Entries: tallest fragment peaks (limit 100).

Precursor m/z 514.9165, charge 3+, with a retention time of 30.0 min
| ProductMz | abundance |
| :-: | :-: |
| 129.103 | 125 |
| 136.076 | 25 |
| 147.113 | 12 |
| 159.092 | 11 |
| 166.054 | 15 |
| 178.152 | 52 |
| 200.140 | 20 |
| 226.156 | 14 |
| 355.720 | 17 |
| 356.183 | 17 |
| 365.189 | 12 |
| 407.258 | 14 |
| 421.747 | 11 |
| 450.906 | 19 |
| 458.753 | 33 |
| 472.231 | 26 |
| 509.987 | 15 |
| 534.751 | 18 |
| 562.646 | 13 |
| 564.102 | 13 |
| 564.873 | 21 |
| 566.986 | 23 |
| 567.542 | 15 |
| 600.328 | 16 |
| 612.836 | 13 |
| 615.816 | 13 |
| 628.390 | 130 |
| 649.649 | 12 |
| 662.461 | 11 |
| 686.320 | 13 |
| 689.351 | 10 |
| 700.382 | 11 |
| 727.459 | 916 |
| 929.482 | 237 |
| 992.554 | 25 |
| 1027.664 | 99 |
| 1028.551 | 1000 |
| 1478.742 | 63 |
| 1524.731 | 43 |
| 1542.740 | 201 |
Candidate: REWKEQGSKTFM(ox) (90%)
Elemental formula: C67H103N19O21S; Error: -1.3 ppm; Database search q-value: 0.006; From protein: Delta(24)-sterol reductase (DHCR24, Q15392); Observed mass: 1541.728 Da; Order not fixed by the main ion series: R1-W3, G7-T10
Fragment annotation: 159.092 is imm(W); 166.054 is y1+; 356.183 is b5-H2O++; 365.189 is b5++; 472.231 is b3+; 600.328 is b4+; 615.816 is b10++; 686.320 is y6+; 689.351 is b11++; 1542.740 is precursor+

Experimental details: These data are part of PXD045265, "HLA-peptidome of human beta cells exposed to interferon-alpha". Material from Homo sapiens was analysed. Recorded for this sample: strain: ECN90 beta-cell line; material: pancreatic beta cells; treatment: interferon-alpha; fraction: even HPLC fractions pool. The analysis was done without digesting the sample with a protease. Run on Q Exactive HF.